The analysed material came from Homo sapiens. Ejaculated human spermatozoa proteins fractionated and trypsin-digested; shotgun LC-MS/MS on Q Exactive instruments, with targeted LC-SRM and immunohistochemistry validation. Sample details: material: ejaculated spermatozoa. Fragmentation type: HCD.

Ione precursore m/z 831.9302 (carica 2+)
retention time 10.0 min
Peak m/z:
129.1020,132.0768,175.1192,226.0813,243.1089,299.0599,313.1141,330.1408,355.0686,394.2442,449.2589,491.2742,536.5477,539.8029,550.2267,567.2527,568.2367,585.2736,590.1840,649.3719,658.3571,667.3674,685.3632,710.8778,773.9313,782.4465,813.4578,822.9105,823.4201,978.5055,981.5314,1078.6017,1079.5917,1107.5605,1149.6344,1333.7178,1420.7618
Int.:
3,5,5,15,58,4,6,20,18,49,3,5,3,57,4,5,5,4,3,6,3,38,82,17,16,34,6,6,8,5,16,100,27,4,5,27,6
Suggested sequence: NQSPSAPPAKPPSTQR 99%
Modifications: none
Monoisotopic mass: 1661.8485 Da
Intensity explained: 81%
Bonds covered: 8 of 15
Measured neutral mass: 1661.846 Da
What each peak is: 1078.6017 -> y10, 685.3632 -> y6, 243.1089 -> b2, 539.8029 -> y10(2+), 394.2442 -> int. PPAK, 667.3674 -> y13(2+), 1333.7178 -> y13, 330.1408 -> b3, 710.8778 -> y14(2+), 981.5314 -> y9, 226.0813 -> b2-NH3, 823.4201 -> p-NH3(2+), 813.4578 -> y7, 313.1141 -> b3-NH3, 822.9105 -> p-H2O(2+), 1420.7618 -> y14, 978.5055 -> b10, 568.2367 -> b6-NH3, 567.2527 -> b6-H2O, 175.1192 -> y1, 491.2742 -> y9(2+), 1149.6344 -> y11, 585.2736 -> b6, 658.3571 -> y13-H2O(2+)